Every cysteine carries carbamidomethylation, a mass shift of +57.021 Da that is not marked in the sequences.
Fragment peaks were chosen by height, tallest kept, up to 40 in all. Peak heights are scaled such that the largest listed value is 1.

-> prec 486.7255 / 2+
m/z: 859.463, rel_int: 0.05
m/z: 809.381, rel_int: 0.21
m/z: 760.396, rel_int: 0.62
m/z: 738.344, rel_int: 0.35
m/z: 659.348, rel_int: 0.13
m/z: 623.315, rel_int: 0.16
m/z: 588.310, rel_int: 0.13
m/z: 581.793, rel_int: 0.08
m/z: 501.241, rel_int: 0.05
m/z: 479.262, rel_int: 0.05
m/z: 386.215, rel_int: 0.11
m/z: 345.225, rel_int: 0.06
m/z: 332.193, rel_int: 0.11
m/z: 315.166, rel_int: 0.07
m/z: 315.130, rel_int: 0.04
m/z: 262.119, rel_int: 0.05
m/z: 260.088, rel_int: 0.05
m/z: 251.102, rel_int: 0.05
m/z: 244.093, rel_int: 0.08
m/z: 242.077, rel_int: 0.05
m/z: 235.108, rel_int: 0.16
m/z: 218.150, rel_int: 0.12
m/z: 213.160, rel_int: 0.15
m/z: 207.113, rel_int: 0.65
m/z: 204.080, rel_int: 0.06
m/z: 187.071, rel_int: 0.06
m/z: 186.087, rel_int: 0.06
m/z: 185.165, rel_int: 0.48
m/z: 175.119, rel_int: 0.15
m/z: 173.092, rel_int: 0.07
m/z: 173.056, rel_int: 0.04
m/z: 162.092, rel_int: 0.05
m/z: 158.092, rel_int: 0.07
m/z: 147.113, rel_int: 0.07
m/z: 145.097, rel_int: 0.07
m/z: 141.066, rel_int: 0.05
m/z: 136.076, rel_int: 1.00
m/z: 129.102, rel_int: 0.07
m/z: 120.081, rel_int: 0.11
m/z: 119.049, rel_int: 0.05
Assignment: YADGSFNAK
Probability correct: 0.99
PTMs: none
Chemical formula: C43H61N11O15
Share of listed intensity explained: 60%
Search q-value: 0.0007
Source protein: Peptidase S9 prolyl oligopeptidase catalytic domain-containing protein (MGAL_10B015436, A0A8B6CZV8)
Peaks accounted for:
m/z: 859.463, rel_int: 0.05, id: ?
m/z: 809.381, rel_int: 0.21, id: y(8)
m/z: 760.396, rel_int: 0.62, id: ?
m/z: 738.344, rel_int: 0.35, id: y(7)
m/z: 659.348, rel_int: 0.13, id: ?
m/z: 623.315, rel_int: 0.16, id: y(6)
m/z: 588.310, rel_int: 0.13, id: ?
m/z: 581.793, rel_int: 0.08, id: ?
m/z: 501.241, rel_int: 0.05, id: ?
m/z: 479.262, rel_int: 0.05, id: y(4)
m/z: 386.215, rel_int: 0.11, id: ?
m/z: 345.225, rel_int: 0.06, id: ?
m/z: 332.193, rel_int: 0.11, id: y(3)
m/z: 315.166, rel_int: 0.07, id: y(3)-NH3
m/z: 315.130, rel_int: 0.04, id: ?
m/z: 262.119, rel_int: 0.05, id: internal FN
m/z: 260.088, rel_int: 0.05, id: internal DGS
m/z: 251.102, rel_int: 0.05, id: ?
m/z: 244.093, rel_int: 0.08, id: internal ADG
m/z: 242.077, rel_int: 0.05, id: internal DGS-H2O
m/z: 235.108, rel_int: 0.16, id: b(2)
m/z: 218.150, rel_int: 0.12, id: y(2)
m/z: 213.160, rel_int: 0.15, id: ?
m/z: 207.113, rel_int: 0.65, id: a(2)
m/z: 204.080, rel_int: 0.06, id: ?
m/z: 187.071, rel_int: 0.06, id: internal AD
m/z: 186.087, rel_int: 0.06, id: internal NA
m/z: 185.165, rel_int: 0.48, id: ?
m/z: 175.119, rel_int: 0.15, id: ?
m/z: 173.092, rel_int: 0.07, id: ?
m/z: 173.056, rel_int: 0.04, id: internal DG
m/z: 162.092, rel_int: 0.05, id: ?
m/z: 158.092, rel_int: 0.07, id: internal NA-CO
m/z: 147.113, rel_int: 0.07, id: y(1)
m/z: 145.097, rel_int: 0.07, id: ?
m/z: 141.066, rel_int: 0.05, id: ?
m/z: 136.076, rel_int: 1.00, id: imm(Y)
m/z: 129.102, rel_int: 0.07, id: y(1)-H2O
m/z: 120.081, rel_int: 0.11, id: imm(F)
m/z: 119.049, rel_int: 0.05, id: ?

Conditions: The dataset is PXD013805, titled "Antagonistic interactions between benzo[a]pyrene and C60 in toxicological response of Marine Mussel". This sample is of Mytilus galloprovincialis origin. The digestion used trypsin. Instrument used: LTQ Orbitrap Velos.